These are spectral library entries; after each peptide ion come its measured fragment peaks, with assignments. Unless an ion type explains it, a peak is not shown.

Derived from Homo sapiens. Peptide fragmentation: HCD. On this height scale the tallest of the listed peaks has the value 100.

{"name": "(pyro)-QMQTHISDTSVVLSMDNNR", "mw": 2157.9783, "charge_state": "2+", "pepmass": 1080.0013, "peak_list": [[101.071, 3.7, "Imm-Q"], [110.072, 28.3, "Imm-H"], [175.119, 7.8, "y1+"], [211.119, 3.5, "int(TH-CO)"], [223.156, 5.2, "int(HI-CO)"], [239.114, 6.1, "int(TH)"], [251.150, 4.9, "int(HI)"], [289.162, 3.9, "y2+"], [352.198, 2.9, "int(THI)"], [371.138, 10.1, "b3+"], [386.178, 3.4, "y3-NH3+"], [403.205, 29.8, "y3+"], [454.176, 3.2, "b4-H2O+"], [472.185, 5.6, "b4+"], [518.231, 9.4, "y4+"], [581.250, 40.7, "a5+"], [591.235, 21.5, "b5-H2O+"], [609.245, 87.6, "b5+"], [649.272, 8.9, "y5+"], [694.334, 12.9, "a6+"], [704.321, 1.5, "b6-H2O+"], [719.276, 3.5, "y6-NH3+"], [722.329, 40.2, "b6+"], [736.304, 34.3, "y6+"], [791.352, 4.1, "b7-H2O+"], [809.363, 10.6, "b7+"], [835.400, 3.5, "y15-H2O++"], [844.407, 16.7, "y15++"], [849.389, 32.3, "y7+"], [894.930, 5.0, "y16++"], [924.389, 15.8, "b8+"], [948.457, 28.2, "y8+"], [1007.426, 3.1, "b9-H2O+"], [1025.436, 5.4, "b9+"], [1047.523, 11.8, "y9+"], [1070.995, 9.4, "prec-H2O++"], [1071.492, 17.8, "prec-NH3++"], [1094.460, 6.8, "b10-H2O+"], [1112.465, 4.2, "b10+"], [1134.559, 16.2, "y10+"], [1193.528, 12.7, "b11-H2O+"], [1211.534, 4.8, "b11+"], [1235.605, 31.1, "y11+"], [1310.602, 13.9, "b12+"], [1350.632, 16.8, "y12+"], [1419.656, 6.2, "y13-H2O+"], [1423.689, 6.9, "b13+"], [1437.665, 100.0, "y13+"], [1533.721, 2.8, "y14-NH3+"], [1550.749, 40.9, "y14+"], [1687.797, 4.4, "y15+"]]}
Match confidence: 99%

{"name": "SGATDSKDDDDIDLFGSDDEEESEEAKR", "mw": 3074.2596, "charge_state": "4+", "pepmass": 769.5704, "peak_list": [[102.056, 36.1, "Imm-E"], [117.066, 12.7, "a2+"], [120.081, 100.0, "Imm-F"], [145.061, 62.2, "b2+"], [173.092, 12.5, "int(AT)"], [175.119, 44.1, "y1+"], [201.088, 12.7, "int(EA)"], [201.123, 46.2, "int(DI-CO)"], [205.097, 10.3, "int(FG)"], [216.098, 34.3, "b3+"], [217.081, 10.6, "int(TD)"], [229.118, 28.7, "int(DI)"], [231.062, 9.9, "int(DD)"], [241.081, 10.2, "int(EE-H2O)"], [245.076, 15.3, "int(DE)"], [259.092, 13.4, "int(EE)"], [317.145, 10.1, "b4+"], [360.102, 8.1, "int(DDE)"], [374.122, 8.2, "int(DEE)"], [407.156, 13.2, "int(FGSD)"], [503.293, 18.4, "y4+"], [553.746, 8.5, "y9++"], [611.263, 9.8, "y10++"], [632.339, 15.2, "y5+"], [668.262, 13.1, "b13++"], [668.772, 31.4, "y11++"], [712.288, 17.2, "y12++"], [719.372, 53.9, "y6+"], [740.805, 84.2, "y13++"], [814.339, 88.7, "y14++"], [848.407, 39.3, "y7+"], [870.889, 10.6, "y15++"], [928.397, 11.1, "y16++"], [928.892, 15.5, "y16++ isotope"], [977.452, 53.4, "y8+"], [1106.499, 29.8, "y9+"], [1107.400, 75.3, "b11+"], [1221.515, 16.2, "y10+"], [1335.524, 34.1, "b13+"], [1336.524, 41.4, "y11+"]]}
Match confidence: 99%

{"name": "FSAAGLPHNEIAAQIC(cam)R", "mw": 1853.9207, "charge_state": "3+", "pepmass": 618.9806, "peak_list": [[101.072, 4.5, "Imm-Q"], [102.056, 5.5, "Imm-E"], [110.072, 21.6, "Imm-H"], [120.081, 100.0, "Imm-F"], [159.077, 3.6, "int(SA)"], [175.119, 15.3, "y1+"], [200.103, 8.5, "int(AQ)"], [207.113, 28.3, "a2+"], [207.125, 8.9, "int(PH-CO)"], [215.140, 11.1, "int(EI-CO)"], [217.098, 14.8, "b2-H2O+"], [235.108, 12.1, "b2+"], [235.120, 19.8, "int(PH)"], [243.134, 4.8, "int(EI)"], [288.135, 14.9, "b3-H2O+"], [478.208, 3.2, "int(PHNE)"], [576.293, 3.8, "y4+"], [606.300, 8.7, "y10++"], [645.820, 4.3, "y11-H2O++"], [647.331, 8.2, "y5+"], [654.827, 54.2, "y11++"], [718.364, 21.6, "y6+"], [775.399, 3.4, "y14++"], [810.916, 5.2, "y15++"], [811.415, 8.8, "y15++ isotope"], [831.450, 4.7, "y7+"], [854.435, 10.1, "y16++"], [960.494, 14.8, "y8+"], [1074.536, 28.4, "y9+"], [1211.593, 4.4, "y10+"], [1308.652, 35.2, "y11+"]]}
Match confidence: 99%